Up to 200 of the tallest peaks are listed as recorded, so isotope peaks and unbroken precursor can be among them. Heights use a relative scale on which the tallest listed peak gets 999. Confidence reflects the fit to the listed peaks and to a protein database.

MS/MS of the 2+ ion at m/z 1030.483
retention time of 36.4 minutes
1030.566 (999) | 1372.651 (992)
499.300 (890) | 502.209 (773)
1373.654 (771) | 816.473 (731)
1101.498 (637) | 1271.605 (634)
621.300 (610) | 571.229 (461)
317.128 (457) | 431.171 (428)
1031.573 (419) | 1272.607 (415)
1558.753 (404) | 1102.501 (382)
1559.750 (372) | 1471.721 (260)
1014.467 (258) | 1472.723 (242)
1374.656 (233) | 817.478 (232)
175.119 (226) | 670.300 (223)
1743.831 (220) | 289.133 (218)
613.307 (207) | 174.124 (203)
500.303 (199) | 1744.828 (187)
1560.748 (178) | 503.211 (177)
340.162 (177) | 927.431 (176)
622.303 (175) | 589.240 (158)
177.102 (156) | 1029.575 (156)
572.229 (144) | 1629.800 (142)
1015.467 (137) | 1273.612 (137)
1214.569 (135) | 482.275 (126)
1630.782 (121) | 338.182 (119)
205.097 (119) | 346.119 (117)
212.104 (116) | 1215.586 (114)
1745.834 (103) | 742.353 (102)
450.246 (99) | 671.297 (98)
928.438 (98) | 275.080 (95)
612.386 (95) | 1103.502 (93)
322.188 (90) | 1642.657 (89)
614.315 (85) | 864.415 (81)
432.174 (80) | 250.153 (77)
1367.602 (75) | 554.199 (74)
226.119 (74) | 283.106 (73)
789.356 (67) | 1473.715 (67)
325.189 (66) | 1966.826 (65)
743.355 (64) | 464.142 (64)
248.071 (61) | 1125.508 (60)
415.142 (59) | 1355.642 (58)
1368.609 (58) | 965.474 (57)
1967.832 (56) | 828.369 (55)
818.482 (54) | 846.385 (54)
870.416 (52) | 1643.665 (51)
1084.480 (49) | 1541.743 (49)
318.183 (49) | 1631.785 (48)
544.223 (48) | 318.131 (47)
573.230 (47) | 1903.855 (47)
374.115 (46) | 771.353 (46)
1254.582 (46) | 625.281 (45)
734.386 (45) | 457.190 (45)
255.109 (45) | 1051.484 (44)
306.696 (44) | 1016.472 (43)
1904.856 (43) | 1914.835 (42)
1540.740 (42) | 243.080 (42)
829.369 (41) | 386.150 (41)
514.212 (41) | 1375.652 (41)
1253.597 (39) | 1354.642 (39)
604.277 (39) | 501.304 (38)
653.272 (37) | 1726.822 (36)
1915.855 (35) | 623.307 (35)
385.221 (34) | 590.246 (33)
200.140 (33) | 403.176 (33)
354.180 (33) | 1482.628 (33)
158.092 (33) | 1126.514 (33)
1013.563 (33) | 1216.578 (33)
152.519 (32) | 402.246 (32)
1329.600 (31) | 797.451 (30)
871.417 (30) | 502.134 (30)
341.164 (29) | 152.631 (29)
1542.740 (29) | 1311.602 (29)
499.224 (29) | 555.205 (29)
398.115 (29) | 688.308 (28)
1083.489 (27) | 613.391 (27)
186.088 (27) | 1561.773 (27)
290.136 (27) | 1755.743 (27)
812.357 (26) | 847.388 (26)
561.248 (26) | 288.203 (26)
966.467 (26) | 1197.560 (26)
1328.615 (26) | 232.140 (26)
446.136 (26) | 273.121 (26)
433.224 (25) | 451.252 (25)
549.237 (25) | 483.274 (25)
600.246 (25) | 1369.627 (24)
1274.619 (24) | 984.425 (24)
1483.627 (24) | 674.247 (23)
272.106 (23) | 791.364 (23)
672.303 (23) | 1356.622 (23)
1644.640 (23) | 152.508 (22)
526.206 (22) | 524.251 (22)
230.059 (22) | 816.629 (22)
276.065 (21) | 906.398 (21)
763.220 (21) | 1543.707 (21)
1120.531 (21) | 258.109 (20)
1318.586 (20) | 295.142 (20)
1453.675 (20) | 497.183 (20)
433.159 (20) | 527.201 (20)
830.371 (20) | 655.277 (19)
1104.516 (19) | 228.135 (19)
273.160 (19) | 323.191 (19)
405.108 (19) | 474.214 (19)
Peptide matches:
1. [+57.0215]-VC[+57.0215]NASVTGLSSGQEYQFR: fairly high
PTMs: carbamidomethylation on the N-terminus and carbamidomethylation on C2
Matched intensity: 58%
Cleavages seen: 17 of 17
Neutral mass: 2058.951 Da
Ions assigned: y1-NH3 158.092 | y1 175.119 | int(NA) 186.088 | int(NAS-H2O) 255.109 | int(QE) 258.109 | int(NAS) 273.121 | int(C[+57.0215]N) 275.080 | a2 289.133 | a2 iso1 290.136 | b2 317.128 | b2 iso1 318.131 | y2 322.188 | y2 iso1 323.191 | int(C[+57.0215]NA) 346.119 | a3 403.176 | b3 431.171 | b3 iso1 432.174 | y3-NH3 433.224 | y3 450.246 | y3 iso1 451.252 | a4 474.214 | b4 502.209 | b4 iso1 503.211 | a5 561.248 | b5-H2O 571.229 | b5-H2O iso1 572.229 | b5-H2O iso2 573.230 | b5 589.240 | b5 iso1 590.246 | y4 613.307 | y4 iso1 614.315 | b6-H2O 670.300 | b6-H2O iso1 671.297 | b6-H2O iso2 672.303 | b6 688.308 | y5 742.353 | y5 iso1 743.355 | b7-H2O 771.353 | b7 789.356 | b8-H2O 828.369 | b8-H2O iso1 829.369 | b8-H2O iso2 830.371 | b8 846.385 | b8 iso1 847.388 | y6 870.416 | y6 iso1 871.417 | y7 927.431 | y7 iso1 928.438 | y8 1014.467 | y8 iso1 1015.467 | y8 iso2 1016.472 | y9-H2O 1083.489 | y9-NH3 1084.480 | y9 1101.498 | y9 iso1 1102.501 | y9 iso2 1103.502 | y10-NH3 1197.560 | y11-H2O 1253.597 | y11-NH3 1254.582 | y11 1271.605 | y11 iso1 1272.607 | y11 iso2 1273.612 | y11 iso3 1274.619 | y12-H2O 1354.642 | y12-H2O iso1 1355.642 | y12 1372.651 | y12 iso1 1373.654 | y12 iso2 1374.656 | y12 iso3 1375.652 | y13 1471.721 | y13 iso1 1472.723 | y13 iso2 1473.715 | y14-H2O 1540.740 | y14-H2O iso1 1541.743 | y14-H2O iso2 1542.740 | y14 1558.753 | y14 iso1 1559.750 | y14 iso2 1560.748 | y15 1629.800 | y16 1743.831 | y16 iso1 1744.828 | y16 iso2 1745.834 | y17 1903.855 | y17 iso1 1904.856

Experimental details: The sample under study is from Sus scrofa domesticus. Conditions of this sample: material: decellularized heart extracellular matrix hydrogel. Enzyme used for proteolysis: trypsin. Which instrument and fragmentation? Q Exactive HF and HCD.